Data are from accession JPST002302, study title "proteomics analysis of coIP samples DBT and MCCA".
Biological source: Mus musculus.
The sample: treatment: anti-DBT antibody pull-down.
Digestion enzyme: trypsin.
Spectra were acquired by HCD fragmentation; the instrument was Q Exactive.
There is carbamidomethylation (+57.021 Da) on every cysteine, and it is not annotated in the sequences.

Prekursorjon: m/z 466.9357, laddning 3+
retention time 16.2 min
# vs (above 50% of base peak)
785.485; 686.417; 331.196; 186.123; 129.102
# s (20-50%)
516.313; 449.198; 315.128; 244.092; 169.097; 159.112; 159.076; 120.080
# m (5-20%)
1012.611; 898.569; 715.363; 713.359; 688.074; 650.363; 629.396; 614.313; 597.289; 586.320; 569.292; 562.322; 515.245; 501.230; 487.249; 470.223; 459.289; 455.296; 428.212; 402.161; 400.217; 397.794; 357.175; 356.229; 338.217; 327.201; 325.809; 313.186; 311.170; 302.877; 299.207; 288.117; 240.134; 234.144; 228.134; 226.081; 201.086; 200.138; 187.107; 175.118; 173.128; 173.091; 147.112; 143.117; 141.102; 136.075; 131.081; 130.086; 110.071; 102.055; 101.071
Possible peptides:
#1 VSAENIVGIGKPSK (prob. 0.99)
Mods: none; Chemical formula: C61H107N17O20; Calculated monoisotopic mass: 1397.7878 Da; Mass error: -1.8 ppm; Share of listed intensity explained: 76%; Taxon: Mus musculus; Order not shown by the fragments: A3-E4
Peak assignments: 102.055 is imm(E), 129.102 is y1-H2O, 130.086 is y1-NH3, 131.081 is SA-CO internal, 147.112 is y1, 159.076 is SA internal, 159.112 is a2, 169.097 is b2-H2O, 173.091 is AE-CO internal, 186.123 is GK internal, 187.107 is b2, 200.138 is NI-CO internal, 201.086 is AE internal, 226.081 is EN-H2O internal, 228.134 is NI internal, 234.144 is y2, 240.134 is b3-H2O, 244.092 is EN internal, 288.117 is SAE internal, 299.207 is IGK internal, 313.186 is y3-H2O, 315.128 is AEN internal, 327.201 is NIV internal, 331.196 is y3, 356.229 is GIGK internal, 357.175 is ENI internal, 402.161 is SAEN internal, 428.212 is AENI internal, 459.289 is y4, 501.230 is b5, 516.313 is y5, 562.322 is y11-H2O²⁺, 586.320 is a6, 597.289 is b6-NH3, 614.313 is b6, 629.396 is y6, 650.363 is y13²⁺, 686.417 is y7, 785.485 is y8, 898.569 is y9, 1012.611 is y10